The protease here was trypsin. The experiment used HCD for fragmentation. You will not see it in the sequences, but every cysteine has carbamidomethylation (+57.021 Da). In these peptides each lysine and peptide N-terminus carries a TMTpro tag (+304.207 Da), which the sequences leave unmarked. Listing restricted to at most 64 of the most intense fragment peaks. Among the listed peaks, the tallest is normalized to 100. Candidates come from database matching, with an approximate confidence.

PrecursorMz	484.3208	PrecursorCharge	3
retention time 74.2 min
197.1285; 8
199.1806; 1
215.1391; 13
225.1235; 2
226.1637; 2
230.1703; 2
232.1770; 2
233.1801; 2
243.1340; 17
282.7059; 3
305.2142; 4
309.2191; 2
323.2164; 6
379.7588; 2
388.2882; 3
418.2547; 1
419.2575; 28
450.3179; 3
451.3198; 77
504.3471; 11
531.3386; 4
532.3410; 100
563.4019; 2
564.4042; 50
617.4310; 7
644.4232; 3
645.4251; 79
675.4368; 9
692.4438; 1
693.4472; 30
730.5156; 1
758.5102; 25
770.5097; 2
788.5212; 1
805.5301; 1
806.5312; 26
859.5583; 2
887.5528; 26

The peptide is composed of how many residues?
Its length is 7 residues.

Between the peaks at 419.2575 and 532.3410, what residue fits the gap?
A gap of 113.0835 fits leucine or isoleucine (L/I), residue mass 113.0841.

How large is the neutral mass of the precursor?
From (m/z − 1.00728) × 3 we get 1449.941 Da.

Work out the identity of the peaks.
{"451.3198": "y1 +K", "226.1637": "y1++", "564.4042": "y2 +L", "282.7059": "y2++", "693.4472": "y3 +E", "806.5312": "y4 +L", "419.2575": "b1 +N", "532.3410": "b2 +L", "645.4251": "b3 +I", "758.5102": "b4 +L", "887.5528": "b5 +E", "675.4368": "y3-H2O", "788.5212": "y4-H2O", "504.3471": "a2", "617.4310": "a3", "730.5156": "a4", "859.5583": "a5", "215.1391": "int. LE-CO", "225.1235": "int. LE-H2O", "243.1340": "int. LE", "305.2142": "cleaved tag"}

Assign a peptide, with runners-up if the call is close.
NLILELK
Confidence: confident
Not ruled out: n/a

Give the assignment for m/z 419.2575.
Identity of m/z 419.2575: b1 - the first residue (N), charge 1+.

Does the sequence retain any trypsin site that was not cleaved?
No.